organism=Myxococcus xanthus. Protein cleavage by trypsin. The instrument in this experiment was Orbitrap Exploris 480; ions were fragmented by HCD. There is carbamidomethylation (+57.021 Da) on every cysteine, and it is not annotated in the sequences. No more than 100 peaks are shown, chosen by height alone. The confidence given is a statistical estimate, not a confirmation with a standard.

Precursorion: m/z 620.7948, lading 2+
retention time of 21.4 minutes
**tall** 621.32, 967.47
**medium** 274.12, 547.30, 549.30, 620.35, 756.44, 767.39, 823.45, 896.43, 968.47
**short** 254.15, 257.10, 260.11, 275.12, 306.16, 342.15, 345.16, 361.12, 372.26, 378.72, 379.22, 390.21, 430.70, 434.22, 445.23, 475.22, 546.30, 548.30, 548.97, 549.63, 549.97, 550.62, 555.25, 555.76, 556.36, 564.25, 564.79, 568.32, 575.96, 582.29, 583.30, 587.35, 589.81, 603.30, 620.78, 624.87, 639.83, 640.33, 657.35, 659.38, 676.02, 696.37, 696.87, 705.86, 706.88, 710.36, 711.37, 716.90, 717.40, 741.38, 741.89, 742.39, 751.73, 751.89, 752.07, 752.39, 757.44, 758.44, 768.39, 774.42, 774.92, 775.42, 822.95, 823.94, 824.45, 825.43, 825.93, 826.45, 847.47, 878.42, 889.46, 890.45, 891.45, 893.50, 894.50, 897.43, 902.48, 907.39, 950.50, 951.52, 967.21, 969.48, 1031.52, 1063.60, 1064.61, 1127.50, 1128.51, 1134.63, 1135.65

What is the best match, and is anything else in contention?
{"LCAEGYLQMR": 0.99}

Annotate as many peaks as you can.
260.11 = QM internal; 274.12 = b2; 275.12 = b2 13C; 306.16 = y2; 345.16 = b3; 361.12 = CAE internal; 434.22 = y3; 547.30 = y4; 548.30 = y4 13C; 555.25 = y9-18^2; 564.25 = y9^2; 710.36 = y5; 711.37 = y5 13C; 767.39 = y6; 768.39 = y6 13C; 878.42 = y7-18; 896.43 = y7; 897.43 = y7 13C; 967.47 = y8; 968.47 = y8 13C; 1127.50 = y9; 1128.51 = y9 13C

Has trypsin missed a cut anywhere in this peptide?
Count: 0.

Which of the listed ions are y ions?
y2, y3, y4, y5, y6, y7, y8 and y9.

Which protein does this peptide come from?
Glycine--tRNA ligase alpha subunit (glyQ, A0AAE6KSF3), residues 270 to 279.